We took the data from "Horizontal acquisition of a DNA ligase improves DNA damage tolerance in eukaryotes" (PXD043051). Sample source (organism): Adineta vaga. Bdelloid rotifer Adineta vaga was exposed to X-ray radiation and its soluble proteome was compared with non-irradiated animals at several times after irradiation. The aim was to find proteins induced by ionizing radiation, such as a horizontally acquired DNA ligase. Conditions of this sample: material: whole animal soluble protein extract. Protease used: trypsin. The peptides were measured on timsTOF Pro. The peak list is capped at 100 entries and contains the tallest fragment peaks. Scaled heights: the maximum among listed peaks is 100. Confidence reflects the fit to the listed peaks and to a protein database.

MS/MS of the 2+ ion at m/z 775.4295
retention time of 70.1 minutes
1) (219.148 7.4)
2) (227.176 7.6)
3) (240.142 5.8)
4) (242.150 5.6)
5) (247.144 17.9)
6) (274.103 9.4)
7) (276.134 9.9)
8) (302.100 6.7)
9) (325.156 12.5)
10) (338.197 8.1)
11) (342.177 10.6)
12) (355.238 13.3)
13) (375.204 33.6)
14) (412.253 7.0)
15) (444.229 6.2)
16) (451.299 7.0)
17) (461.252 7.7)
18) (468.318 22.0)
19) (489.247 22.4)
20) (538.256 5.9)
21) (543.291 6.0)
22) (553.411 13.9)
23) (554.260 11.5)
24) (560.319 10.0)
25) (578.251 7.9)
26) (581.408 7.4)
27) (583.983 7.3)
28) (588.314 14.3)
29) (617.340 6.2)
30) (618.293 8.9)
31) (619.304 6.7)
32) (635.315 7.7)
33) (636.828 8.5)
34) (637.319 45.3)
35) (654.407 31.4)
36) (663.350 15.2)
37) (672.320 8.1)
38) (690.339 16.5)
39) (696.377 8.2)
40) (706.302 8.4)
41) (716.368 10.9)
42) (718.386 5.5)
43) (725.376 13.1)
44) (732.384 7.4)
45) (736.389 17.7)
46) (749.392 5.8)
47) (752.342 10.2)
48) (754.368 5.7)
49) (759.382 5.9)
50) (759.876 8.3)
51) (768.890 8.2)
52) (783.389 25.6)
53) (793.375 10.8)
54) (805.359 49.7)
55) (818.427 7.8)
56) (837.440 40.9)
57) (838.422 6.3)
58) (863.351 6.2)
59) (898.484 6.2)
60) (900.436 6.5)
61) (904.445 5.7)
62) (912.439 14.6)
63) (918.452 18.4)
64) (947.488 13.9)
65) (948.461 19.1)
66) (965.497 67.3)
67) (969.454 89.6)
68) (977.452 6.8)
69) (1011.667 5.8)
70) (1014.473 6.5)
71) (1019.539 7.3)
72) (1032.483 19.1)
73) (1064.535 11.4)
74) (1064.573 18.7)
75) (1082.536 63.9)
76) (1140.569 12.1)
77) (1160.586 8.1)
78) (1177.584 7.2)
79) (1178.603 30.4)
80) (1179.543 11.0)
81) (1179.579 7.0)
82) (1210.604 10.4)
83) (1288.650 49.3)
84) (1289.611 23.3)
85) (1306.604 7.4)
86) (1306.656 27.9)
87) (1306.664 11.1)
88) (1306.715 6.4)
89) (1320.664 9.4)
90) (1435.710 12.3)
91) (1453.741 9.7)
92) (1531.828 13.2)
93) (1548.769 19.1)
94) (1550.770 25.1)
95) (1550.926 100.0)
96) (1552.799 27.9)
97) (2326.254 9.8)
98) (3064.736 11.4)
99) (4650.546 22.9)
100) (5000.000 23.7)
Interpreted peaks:
783.389 → y7
912.439 → y8
969.454 → y9
1082.536 → y10
1210.604 → y11
227.176 → b2
468.318 → b4
581.408 → b5
1064.535 → y10-H2O
1306.656 → y12-NH3
451.299 → b4-NH3
553.411 → a5
Peptide: LLLQLGESSDYLAK [90%]
Mods: none
Monoisotopic mass: 1548.8399 Da
Mass error: +2.9 ppm
Matched intensity: 19%
Bonds covered: 6 of 13
Neutral mass: 1548.844 Da
Residues the ladder does not order: S8-K14